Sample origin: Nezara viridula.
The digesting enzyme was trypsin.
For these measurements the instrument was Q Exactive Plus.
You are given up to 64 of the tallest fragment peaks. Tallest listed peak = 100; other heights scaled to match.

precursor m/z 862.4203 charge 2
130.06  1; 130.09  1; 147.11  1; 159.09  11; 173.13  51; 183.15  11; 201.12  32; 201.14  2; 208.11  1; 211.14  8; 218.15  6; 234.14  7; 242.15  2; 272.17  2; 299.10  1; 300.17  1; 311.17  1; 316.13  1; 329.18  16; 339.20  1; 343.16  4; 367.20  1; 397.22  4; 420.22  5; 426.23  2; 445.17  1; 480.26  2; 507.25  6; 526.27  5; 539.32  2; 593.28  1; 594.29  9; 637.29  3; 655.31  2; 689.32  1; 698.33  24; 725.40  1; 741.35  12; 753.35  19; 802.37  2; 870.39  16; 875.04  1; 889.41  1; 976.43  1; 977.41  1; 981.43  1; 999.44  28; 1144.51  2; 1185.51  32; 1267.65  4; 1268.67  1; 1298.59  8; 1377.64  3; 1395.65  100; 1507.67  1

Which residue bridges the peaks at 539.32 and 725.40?
The observed gap, 186.08, agrees with the residue mass of tryptophan (W), 186.08.

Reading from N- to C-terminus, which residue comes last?
The residue is lysine (K).

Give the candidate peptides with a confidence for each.
SLQPLWEEFSSWSK (99%)

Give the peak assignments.
m/z 147.11: y1
m/z 234.14: y2
m/z 420.22: y3
m/z 507.25: y4
m/z 594.29: y5
m/z 741.35: y6
m/z 870.39: y7
m/z 999.44: y8
m/z 1185.51: y9
m/z 1298.59: y10
m/z 1395.65: y11
m/z 698.33: y11++
m/z 201.12: b2
m/z 329.18: b3
m/z 426.23: b4
m/z 539.32: b5
m/z 725.40: b6
m/z 130.09: y1-NH3
m/z 981.43: y8-H2O
m/z 1377.64: y11-H2O
m/z 689.32: y11-H2O++
m/z 753.35: y12-H2O++
m/z 311.17: b3-H2O
m/z 173.13: a2
m/z 183.15: internal PL-CO
m/z 211.14: internal PL
m/z 242.15: internal LQ
m/z 272.17: internal LW-CO
m/z 300.17: internal LW
m/z 316.13: internal WE
m/z 339.20: internal LQP
m/z 397.22: internal PLW
m/z 445.17: internal WEE
m/z 526.27: internal PLWE
m/z 802.37: internal PLWEEF
m/z 159.09: W immonium

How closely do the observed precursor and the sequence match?
Calculated m/z 862.4199 implies an error of +0.4 ppm.

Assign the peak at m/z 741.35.
mz=741.35; ion=y6; description=the last 6 residues (FSSWSK), charge 1+